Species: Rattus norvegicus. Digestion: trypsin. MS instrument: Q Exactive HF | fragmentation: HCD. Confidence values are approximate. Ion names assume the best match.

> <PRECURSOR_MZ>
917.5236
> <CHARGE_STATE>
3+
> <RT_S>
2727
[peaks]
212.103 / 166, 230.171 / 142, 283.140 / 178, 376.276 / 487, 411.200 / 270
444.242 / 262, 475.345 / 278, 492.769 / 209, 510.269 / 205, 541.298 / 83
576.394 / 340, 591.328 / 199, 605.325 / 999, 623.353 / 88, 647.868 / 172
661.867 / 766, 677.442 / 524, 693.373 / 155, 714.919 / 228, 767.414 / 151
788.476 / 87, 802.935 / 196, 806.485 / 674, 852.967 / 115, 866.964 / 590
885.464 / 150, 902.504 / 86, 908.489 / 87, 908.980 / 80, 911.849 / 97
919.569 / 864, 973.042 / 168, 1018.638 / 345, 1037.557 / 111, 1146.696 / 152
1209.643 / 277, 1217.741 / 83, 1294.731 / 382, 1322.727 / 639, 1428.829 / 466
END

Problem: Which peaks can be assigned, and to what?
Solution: 376.276 y1 +K(+229.16); 475.345 y2 +V; 576.394 y3 +T; 677.442 y4 +T; 806.485 y5 +E; 919.569 y6 +I; 1018.638 y7 +V; 1146.696 y8 +Q; 1217.741 y9 +A; 1428.829 y11 +PN; 714.919 y11(2+); 693.373 b3 +(+229.16)-RFC(+57.02); 444.242 b5(2+) +PP; 492.769 b6(2+) +P; 541.298 b7(2+) +P; 1209.643 b8 +Q; 605.325 b8(2+); 1322.727 b9 +I; 661.867 b9(2+); 767.414 b11(2+) +PN; 802.935 b12(2+) +A; 866.964 b13(2+) +Q; 973.042 b15(2+) +VI; 1037.557 b16(2+) +E; 788.476 y5-18; 1294.731 a9; 911.849 p-17(3+); 212.103 internal-PN; 283.140 internal-PNA; 411.200 internal-PNAQ; 510.269 internal-PNAQV; 623.353 internal-PNAQVI; 230.171 tag ion

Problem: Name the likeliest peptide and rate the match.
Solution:
1) (+229.16)-RFC(+57.02)PPPPQIPNAQVIETTVK(+229.16) - confident, 99%

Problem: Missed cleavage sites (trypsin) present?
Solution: The count is 1, after R1.

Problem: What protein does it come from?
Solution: Complement factor H (Cfh, Q91YB6), residues 808 to 827 (not unique: other genes encoding it, 1).

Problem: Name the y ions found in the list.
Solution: y1, y2, y3, y4, y5, y6, y7, y8, y9 and y11.

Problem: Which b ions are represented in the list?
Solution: b3, b5, b6, b7, b8, b9, b11, b12, b13, b15 and b16.